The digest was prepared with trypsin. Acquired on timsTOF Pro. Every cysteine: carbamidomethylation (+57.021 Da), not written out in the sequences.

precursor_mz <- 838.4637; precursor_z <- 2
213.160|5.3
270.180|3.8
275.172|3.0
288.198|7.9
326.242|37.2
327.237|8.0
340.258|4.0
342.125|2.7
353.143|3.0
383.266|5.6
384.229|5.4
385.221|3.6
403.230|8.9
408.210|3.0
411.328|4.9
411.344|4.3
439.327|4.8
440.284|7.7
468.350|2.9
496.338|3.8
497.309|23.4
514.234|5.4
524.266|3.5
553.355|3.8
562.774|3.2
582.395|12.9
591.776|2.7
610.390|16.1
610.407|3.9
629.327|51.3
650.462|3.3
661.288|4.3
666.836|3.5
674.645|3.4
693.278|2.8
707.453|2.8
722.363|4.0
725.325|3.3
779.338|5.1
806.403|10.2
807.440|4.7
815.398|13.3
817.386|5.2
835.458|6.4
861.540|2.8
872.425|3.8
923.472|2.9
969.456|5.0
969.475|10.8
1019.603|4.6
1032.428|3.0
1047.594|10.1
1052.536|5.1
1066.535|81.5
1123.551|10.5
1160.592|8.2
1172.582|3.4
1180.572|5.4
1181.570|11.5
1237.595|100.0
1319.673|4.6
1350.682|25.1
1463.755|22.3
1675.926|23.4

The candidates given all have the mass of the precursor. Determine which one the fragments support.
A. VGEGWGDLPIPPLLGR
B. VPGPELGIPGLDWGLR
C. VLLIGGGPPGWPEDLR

Answer: C
The b and y ion matches total 0 for A, 1 for B and 18 for C.

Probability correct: 99%
Fragment matches: 1237.595: y12, 1066.535: y9, 629.327: y5, 326.242: b3, 1350.682: y13, 1463.755: y14, 610.390: b7, 815.398: y6, 582.395: a7, 969.475: y8, 1123.551: y10, 1047.594: b11, 403.230: y3, 288.198: y2, 1180.572: y11, 213.160: b2, 439.327: b4, 1019.603: a11, 340.258: internal LLI, 872.425: y7, 385.221: y3-H2O, 666.836: y13-H2O^2, 707.453: b8